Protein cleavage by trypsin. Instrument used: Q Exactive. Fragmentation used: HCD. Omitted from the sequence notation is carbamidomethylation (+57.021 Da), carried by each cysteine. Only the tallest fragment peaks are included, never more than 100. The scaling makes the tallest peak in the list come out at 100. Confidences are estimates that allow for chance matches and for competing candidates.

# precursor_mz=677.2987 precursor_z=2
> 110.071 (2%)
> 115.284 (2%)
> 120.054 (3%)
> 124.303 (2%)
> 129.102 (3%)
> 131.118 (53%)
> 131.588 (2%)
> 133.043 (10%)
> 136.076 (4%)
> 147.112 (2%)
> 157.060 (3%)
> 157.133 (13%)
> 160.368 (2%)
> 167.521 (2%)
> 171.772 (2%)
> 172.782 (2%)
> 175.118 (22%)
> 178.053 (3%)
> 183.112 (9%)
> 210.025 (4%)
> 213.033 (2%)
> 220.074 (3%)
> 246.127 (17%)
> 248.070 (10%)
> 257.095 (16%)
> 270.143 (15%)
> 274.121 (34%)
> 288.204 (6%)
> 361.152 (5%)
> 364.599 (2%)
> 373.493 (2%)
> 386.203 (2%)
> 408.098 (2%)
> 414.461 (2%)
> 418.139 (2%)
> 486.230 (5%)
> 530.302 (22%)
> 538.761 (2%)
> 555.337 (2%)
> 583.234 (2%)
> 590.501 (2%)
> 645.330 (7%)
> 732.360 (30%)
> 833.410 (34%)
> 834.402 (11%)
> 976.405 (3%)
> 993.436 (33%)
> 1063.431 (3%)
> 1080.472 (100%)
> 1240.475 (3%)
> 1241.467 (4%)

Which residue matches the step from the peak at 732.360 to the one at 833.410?
The gap equals 101.050 and corresponds to threonine (T), which has a residue mass of 101.048.

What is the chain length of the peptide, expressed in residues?
11 residues in total.

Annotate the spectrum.
175.118	y1
288.204	y2
530.302	y4
645.330	y5
732.360	y6
833.410	y7
993.436	y8
1080.472	y9
274.121	b2
361.152	b3
976.405	y8-NH3
246.127	a2
220.074	int. CS-CO
248.070	int. CS
408.098	int. CSC
133.043	Imm-C(cam)

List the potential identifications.
LCSCTSDNQIR
ID confidence: 0.99

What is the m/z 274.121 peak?
The identity of the m/z 274.121 peak is b2: the first 2 residues (LC), charge 1+.

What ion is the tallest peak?
The peak at m/z 1080.472 comes from y9, that is, the last 9 residues (SCTSDNQIR), charge 1+.